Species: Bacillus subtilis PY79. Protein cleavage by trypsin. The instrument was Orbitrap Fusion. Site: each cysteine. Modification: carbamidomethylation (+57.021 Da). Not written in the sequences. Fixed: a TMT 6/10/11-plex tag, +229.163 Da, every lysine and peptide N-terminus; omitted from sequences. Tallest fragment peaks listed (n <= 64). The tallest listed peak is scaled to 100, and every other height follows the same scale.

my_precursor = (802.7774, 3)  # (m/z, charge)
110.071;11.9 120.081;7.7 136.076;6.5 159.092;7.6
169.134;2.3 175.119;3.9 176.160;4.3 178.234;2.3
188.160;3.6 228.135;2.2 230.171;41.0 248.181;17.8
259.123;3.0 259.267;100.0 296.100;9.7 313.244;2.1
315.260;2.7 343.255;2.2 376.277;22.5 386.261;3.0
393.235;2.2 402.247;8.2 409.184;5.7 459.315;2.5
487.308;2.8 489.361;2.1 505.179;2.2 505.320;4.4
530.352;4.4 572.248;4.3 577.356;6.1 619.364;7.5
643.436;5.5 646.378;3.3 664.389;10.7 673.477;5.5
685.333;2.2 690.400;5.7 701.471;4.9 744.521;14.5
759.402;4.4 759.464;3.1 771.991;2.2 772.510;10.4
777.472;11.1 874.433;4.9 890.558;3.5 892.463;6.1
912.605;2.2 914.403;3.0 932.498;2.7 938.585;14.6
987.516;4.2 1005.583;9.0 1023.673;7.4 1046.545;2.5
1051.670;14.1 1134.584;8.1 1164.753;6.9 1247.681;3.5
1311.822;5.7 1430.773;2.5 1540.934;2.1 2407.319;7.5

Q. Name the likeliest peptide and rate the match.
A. YLASLLDAGNLNNQANEK
ID confidence: fairly confident

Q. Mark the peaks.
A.
m/z 376.28: y1
m/z 505.32: y2
m/z 619.36: y3
m/z 690.40: y4
m/z 932.50: y6
m/z 1046.55: y7
m/z 393.24: b1
m/z 577.36: b3
m/z 664.39: b4
m/z 777.47: b5
m/z 890.56: b6
m/z 1005.58: b7
m/z 1247.68: b10
m/z 487.31: y2-H2O
m/z 646.38: b4-H2O
m/z 759.46: b5-H2O
m/z 136.08: Imm-Y
m/z 230.17: whole tag